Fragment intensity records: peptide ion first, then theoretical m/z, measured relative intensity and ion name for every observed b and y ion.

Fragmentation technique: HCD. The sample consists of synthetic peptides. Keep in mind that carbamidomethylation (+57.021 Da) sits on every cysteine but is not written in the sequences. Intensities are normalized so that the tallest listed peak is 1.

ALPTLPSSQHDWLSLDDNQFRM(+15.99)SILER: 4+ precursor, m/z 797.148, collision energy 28
175.1190; 0.18 [y1]
185.1284; 0.16 [b2]
282.1812; 0.03 [b3]
383.2289; 0.05 [b4]
496.3130; 0.04 [b5]
655.3377; 0.11 [y10^2]
712.8512; 0.05 [y11^2]
764.3673; 0.04 [y18^3]
770.3646; 0.11 [y12^2]
865.0748; 0.03 [y21^3]
870.4227; 0.13 [y14^2]
886.0869; 0.05 [b23^3]
897.4258; 1.00 [y22^3]
926.9647; 0.08 [y15^2]
935.1204; 0.21 [y23^3]
961.4763; 0.06 [b25^3]
968.8030; 0.06 [y24^3]
995.9789; 0.04 [b18^2]
1001.1539; 0.27 [y25^3]
1020.0044; 0.07 [y16^2]
1077.5178; 0.09 [y17^2]
1146.0474; 0.06 [y18^2]
1147.5742; 0.11 [b11]

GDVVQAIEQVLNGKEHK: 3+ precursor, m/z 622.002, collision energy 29
147.1128; 0.07 [y1]
173.0557; 0.07 [b2]
207.1108; 0.01 [y3^2]
272.1241; 0.77 [b3]
284.1717; 0.09 [y2]
356.6905; 0.02 [y6^2]
371.1925; 0.19 [b4]
413.2143; 0.04 [y3]
462.7667; 0.02 [y8^2]
499.2511; 0.03 [b5]
526.7960; 0.07 [y9^2]
541.3093; 0.04 [y4]
570.2882; 0.05 [b6]
591.3173; 0.17 [y10^2]
598.3307; 0.09 [y5]
647.8593; 0.30 [y11^2]
683.3723; 0.80 [b7]
683.3779; 0.80 [y12^2]
712.3737; 0.12 [y6]
747.4072; 1.00 [y13^2]
796.9414; 0.75 [y14^2]
812.4149; 0.02 [b8]
825.4577; 0.17 [y7]
846.4756; 0.11 [y15^2]
859.4470; 0.02 [b16^2]
924.5261; 0.10 [y8]
1052.5847; 0.06 [y9]
1181.6273; 0.08 [y10]
1294.7114; 0.03 [y11]
1365.7485; 0.02 [y12]

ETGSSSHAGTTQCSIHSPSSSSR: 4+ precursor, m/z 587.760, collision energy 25
231.0975; 0.11 [b2]
310.6536; 0.12 [y6^2]
444.8702; 0.13 [y12^3]
522.7571; 0.20 [y10^2]
602.7724; 0.53 [y11^2]
620.2998; 0.20 [y6]
629.6185; 0.21 [y18^3]
658.6292; 0.35 [y19^3]
666.8017; 0.16 [y12^2]
687.6398; 0.21 [y20^3]
706.6470; 1.00 [y21^3]
717.3255; 0.14 [y13^2]
740.3296; 0.16 [y22^3]
796.3601; 0.11 [y15^2]
831.8787; 0.13 [y16^2]
844.3907; 0.13 [y8]

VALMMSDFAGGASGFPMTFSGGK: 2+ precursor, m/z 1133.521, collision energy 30
147.1128; 0.07 [y1]
171.1128; 0.06 [b2]
261.1557; 0.08 [y3]
284.1969; 0.27 [b3]
348.1878; 0.21 [y4]
415.2374; 0.19 [b4]
495.2562; 0.15 [y5]
596.3038; 0.18 [y6]
824.3971; 1.00 [y8]
895.4052; 0.05 [b8]
971.4655; 0.05 [y9]
1028.4869; 0.18 [y10]
1115.5190; 0.35 [y11]
1186.5562; 0.07 [y12]
1300.5990; 0.47 [y14]
1371.6361; 0.22 [y15]
1518.7046; 0.07 [y16]

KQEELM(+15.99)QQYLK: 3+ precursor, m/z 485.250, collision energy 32
147.1128; 0.84 [y1]
257.1608; 0.12 [b2]
260.1969; 0.35 [y2]
314.6687; 0.02 [b5^2]
340.1923; 0.01 [y5^2]
386.2034; 0.16 [b3]
388.1864; 0.11 [b6^2]
413.7100; 0.05 [y6^2]
423.2602; 0.42 [y3]
452.2157; 0.10 [b7^2]
470.2520; 0.05 [y7^2]
515.2460; 0.68 [b4]
516.2449; 0.21 [b8^2]
551.3188; 0.24 [y4]
597.7766; 0.03 [b9^2]
599.2946; 0.01 [y9^2]
628.3301; 1.00 [b5]
654.3187; 0.01 [b10^2]
679.3774; 0.48 [y5]
775.3655; 0.13 [b6]
826.4128; 0.17 [y6]
903.4241; 0.03 [b7]
939.4968; 0.01 [y7]
1031.4827; 0.05 [b8]
1194.5459; 0.01 [b9]

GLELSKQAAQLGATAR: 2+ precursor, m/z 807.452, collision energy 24
171.1128; 0.21 [b2]
175.1190; 0.11 [y1]
246.1561; 0.07 [y2]
300.1554; 0.49 [b3]
347.2037; 0.15 [y3]
413.2395; 0.24 [b4]
418.2408; 0.12 [y4]
475.2623; 0.40 [y5]
500.2715; 0.36 [b5]
557.8200; 0.26 [y11^2]
588.3464; 0.32 [y6]
601.3360; 0.40 [y12^2]
628.3665; 0.14 [b6]
657.8781; 0.53 [y13^2]
716.4050; 0.34 [y7]
720.3963; 0.02 [b15^2]
722.3994; 0.40 [y14^2]
756.4250; 0.42 [b7]
787.4421; 0.62 [y8]
827.4622; 0.32 [b8]
858.4792; 0.78 [y9]
898.4993; 0.17 [b9]
986.5378; 1.00 [y10]
1026.5579; 0.11 [b10]
1114.6327; 0.23 [y11]
1139.6418; 0.16 [b11]
1196.6633; 0.04 [b12]
1201.6648; 0.36 [y12]
1267.7004; 0.07 [b13]
1314.7488; 0.05 [y13]
1368.7482; 0.04 [b14]
1439.7853; 0.04 [b15]

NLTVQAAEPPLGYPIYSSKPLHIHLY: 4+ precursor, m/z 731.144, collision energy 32
228.1343; 0.28 [b2]
295.1652; 0.08 [y2]
329.1819; 0.16 [b3]
428.2504; 0.02 [b4]
432.2242; 0.30 [y3]
446.7556; 0.05 [y7^2]
453.2469; 0.06 [y11^3]
510.8031; 0.02 [y8^2]
523.2925; 0.06 [y13^3]
545.3082; 0.07 [y4]
554.3191; 0.02 [y9^2]
556.3090; 0.07 [b5]
597.8351; 0.02 [y10^2]
627.3461; 0.21 [b6]
666.6998; 0.12 [y17^3]
679.3668; 0.12 [y11^2]
682.3671; 0.13 [y5]
698.3832; 0.11 [b7]
699.0507; 1.00 [y18^3]
735.9088; 0.02 [y12^2]
784.4352; 0.39 [y13^2]
795.4512; 0.02 [y6]
827.4258; 0.17 [b8]
865.9669; 0.06 [y14^2]
892.5040; 0.36 [y7]
894.4776; 0.21 [y15^2]
951.0197; 0.10 [y16^2]
999.5460; 0.33 [y17^2]
1020.5989; 0.05 [y8]
1048.0724; 0.72 [y18^2]
1107.6310; 0.06 [y9]
1112.5938; 0.02 [y19^2]
1148.1123; 0.02 [y20^2]
1194.6630; 0.09 [y10]
1357.7263; 0.09 [y11]
1470.8103; 0.02 [y12]
1567.8632; 0.16 [y13]
1787.9479; 0.02 [y15]

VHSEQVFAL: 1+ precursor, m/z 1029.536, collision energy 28
237.1346; 0.22 [b2]
324.1666; 0.07 [b3]
453.2092; 0.16 [b4]
581.2678; 0.59 [b5]
680.3362; 1.00 [b6]
827.4046; 0.55 [b7]
898.4418; 0.67 [b8]
930.4680; 0.07 [y8]

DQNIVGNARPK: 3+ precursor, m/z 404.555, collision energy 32
147.1128; 0.03 [y1]
236.1555; 0.02 [y4^2]
244.0928; 0.32 [b2]
244.1656; 0.10 [y2]
293.1770; 0.06 [y5^2]
321.6877; 0.44 [y6^2]
358.1357; 0.16 [b3]
371.2219; 0.28 [y7^2]
400.2667; 0.06 [y3]
427.7640; 0.03 [y8^2]
471.2198; 0.04 [b4]
471.3038; 0.20 [y4]
484.7854; 0.02 [y9^2]
533.2755; 0.01 [b10^2]
585.3467; 0.17 [y5]
642.3682; 1.00 [y6]
741.4366; 0.52 [y7]
854.5207; 0.01 [y8]

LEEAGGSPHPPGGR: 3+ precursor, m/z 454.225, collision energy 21
175.1190; 0.01 [y1]
242.1373; 0.02 [y5^2]
243.1339; 0.33 [b2]
289.1619; 0.01 [y3]
310.6668; 0.01 [y6^2]
359.1932; 0.04 [y7^2]
372.1765; 0.06 [b3]
386.2146; 0.01 [y4]
402.7092; 0.02 [y8^2]
431.2199; 0.04 [y9^2]
439.7038; 0.01 [b9^2]
443.2137; 0.03 [b4]
459.7307; 0.28 [y10^2]
483.2674; 0.11 [y5]
495.2492; 0.32 [y11^2]
500.2351; 0.01 [b5]
557.2566; 0.01 [b6]
559.7705; 1.00 [y12^2]
620.3263; 0.01 [y6]
624.2918; 0.20 [y13^2]
644.2886; 0.01 [b7]
717.3791; 0.02 [y7]
804.4111; 0.01 [y8]
861.4326; 0.01 [y9]
878.4003; 0.01 [b9]
918.4540; 0.01 [y10]

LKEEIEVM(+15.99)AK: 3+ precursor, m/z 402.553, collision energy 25
147.1128; 0.07 [y1]
218.1499; 0.18 [y2]
232.6305; 0.09 [y4^2]
242.1863; 0.12 [b2]
250.6394; 0.06 [b4^2]
297.1518; 0.02 [y5^2]
307.1814; 0.05 [b5^2]
353.6938; 0.04 [y6^2]
365.1853; 0.39 [y3]
371.2289; 0.06 [b3]
371.7027; 0.05 [b6^2]
421.2369; 0.01 [b7^2]
464.2537; 1.00 [y4]
500.2715; 0.63 [b4]
546.7839; 0.49 [y9^2]
593.2963; 1.00 [y5]
613.3555; 0.22 [b5]
706.3804; 0.06 [y6]
742.3981; 0.09 [b6]
835.4230; 0.03 [y7]
841.4666; 0.02 [b7]
964.4656; 0.03 [y8]

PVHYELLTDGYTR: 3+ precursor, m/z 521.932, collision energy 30
175.1190; 0.19 [y1]
197.1284; 0.24 [b2]
276.1666; 0.13 [y2]
313.6503; 0.19 [b5^2]
334.1874; 0.20 [b3]
370.1923; 0.23 [b6^2]
439.2299; 0.14 [y3]
477.2582; 0.07 [b8^2]
496.2514; 0.87 [y4]
497.2507; 0.34 [b4]
611.2784; 0.87 [y5]
626.2933; 0.59 [b5]
684.3331; 0.06 [y11^2]
712.3260; 1.00 [y6]
739.3774; 0.90 [b6]
825.4101; 0.13 [y7]
852.4614; 0.19 [b7]

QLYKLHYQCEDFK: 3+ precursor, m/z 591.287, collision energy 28
147.1128; 0.18 [y1]
242.1499; 0.10 [b2]
294.1812; 1.00 [y2]
409.2082; 0.04 [y3]
538.2507; 0.04 [y4]
563.7347; 0.13 [y8^2]
620.2768; 0.09 [y9^2]
684.3243; 0.11 [y10^2]
698.2814; 0.12 [y5]
739.8403; 0.17 [b11^2]
765.8559; 0.54 [y11^2]
813.3745; 0.03 [b12^2]
822.3979; 0.11 [y12^2]
826.3400; 0.13 [y6]
989.4033; 0.13 [y7]

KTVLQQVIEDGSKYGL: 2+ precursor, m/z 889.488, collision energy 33
132.1019; 0.20 [y1]
189.1234; 0.33 [y2]
230.1499; 0.64 [b2]
329.2183; 0.74 [b3]
352.1867; 0.23 [y3]
442.3024; 0.53 [b4]
480.2816; 1.00 [y4]
567.3137; 0.28 [y5]
570.3610; 0.49 [b5]
624.3351; 0.56 [y6]
698.4196; 0.57 [b6]
739.3621; 0.41 [y7]
795.4303; 0.09 [b14^2]
797.4880; 0.95 [b7]
868.4047; 0.29 [y8]